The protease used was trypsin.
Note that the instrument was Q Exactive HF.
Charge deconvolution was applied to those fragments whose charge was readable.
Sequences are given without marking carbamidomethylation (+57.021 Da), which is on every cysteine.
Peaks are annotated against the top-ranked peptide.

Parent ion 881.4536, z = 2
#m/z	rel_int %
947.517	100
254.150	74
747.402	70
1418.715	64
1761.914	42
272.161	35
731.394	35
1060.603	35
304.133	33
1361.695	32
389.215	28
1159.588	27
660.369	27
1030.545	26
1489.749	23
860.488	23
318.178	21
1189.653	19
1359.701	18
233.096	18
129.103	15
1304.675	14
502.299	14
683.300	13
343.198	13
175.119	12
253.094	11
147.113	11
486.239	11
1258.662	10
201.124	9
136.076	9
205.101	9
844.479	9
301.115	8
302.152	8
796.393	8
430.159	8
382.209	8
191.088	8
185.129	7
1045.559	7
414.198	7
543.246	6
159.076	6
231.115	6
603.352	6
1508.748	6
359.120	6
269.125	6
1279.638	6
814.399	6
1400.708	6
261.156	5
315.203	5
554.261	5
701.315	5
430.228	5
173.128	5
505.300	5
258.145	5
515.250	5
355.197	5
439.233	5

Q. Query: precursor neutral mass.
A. Neutral mass: 1760.893 Da; formula: (m/z − 1.00728) × 2.

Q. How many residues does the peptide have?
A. 17 amino acid residues.

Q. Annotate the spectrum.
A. 129.103 (y1-H2O); 147.113 (y1); 201.124 (y2-NH3); 205.101 (a2); 233.096 (b2); 302.152 (internal-MAV); 304.133 (b3); 486.239 (b5-H2O); 505.300 (y5); 731.394 (y7); 844.479 (y8); 1030.545 (y10); 1159.588 (y11); 1258.662 (y12); 1359.701 (y13)

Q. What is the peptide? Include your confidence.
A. TMAVTVEGELPESVTAK
Confidence: near certain, 99%
Likely interfering peptide: GTLAGGDEISISGTLAGNK, charge 2, m/z 880.95; its peaks: 159.076 (b2); 261.156 (y2); 272.161 (b3); 318.178 (y3); 343.198 (b4); 389.215 (y4); 502.299 (y5); 603.352 (y6); 660.369 (y7); 701.315 (b8); 747.402 (y8); 814.399 (b9); 860.488 (y9); 947.517 (y10); 1060.603 (y11); 1304.675 (y13); 1361.695 (y14); 1418.715 (y15); 1489.749 (y16)